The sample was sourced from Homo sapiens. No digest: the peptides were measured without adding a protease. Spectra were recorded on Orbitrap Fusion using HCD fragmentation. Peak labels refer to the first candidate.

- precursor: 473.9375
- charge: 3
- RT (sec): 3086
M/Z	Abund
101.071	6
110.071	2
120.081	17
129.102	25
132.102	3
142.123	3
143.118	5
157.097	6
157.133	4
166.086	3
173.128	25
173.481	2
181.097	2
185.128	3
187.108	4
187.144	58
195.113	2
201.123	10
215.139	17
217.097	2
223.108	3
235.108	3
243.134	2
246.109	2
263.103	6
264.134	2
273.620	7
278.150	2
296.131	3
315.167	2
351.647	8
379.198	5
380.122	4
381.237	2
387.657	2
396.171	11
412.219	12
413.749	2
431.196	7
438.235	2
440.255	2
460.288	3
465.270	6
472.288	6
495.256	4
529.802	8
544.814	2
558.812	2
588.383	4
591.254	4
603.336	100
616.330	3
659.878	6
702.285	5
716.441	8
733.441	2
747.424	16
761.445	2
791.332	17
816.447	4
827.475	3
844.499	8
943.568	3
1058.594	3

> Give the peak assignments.
y4: 460.288
y5: 588.383
y6: 716.441
y7: 844.499
y8: 943.568
y8^2+: 472.288
y9: 1058.594
y9^2+: 529.802
y10^2+: 603.336
y11^2+: 659.878
y11^3+: 440.255
b2: 215.139
b9^2+: 558.812
y2-18: 185.128
y7-17: 827.475
y7-18^2+: 413.749
a2: 187.144
internal FD-28: 235.108
internal FD: 263.103
immonium Q: 101.071
immonium F: 120.081

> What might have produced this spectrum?
1. TLFDVQQKRTLA - almost certain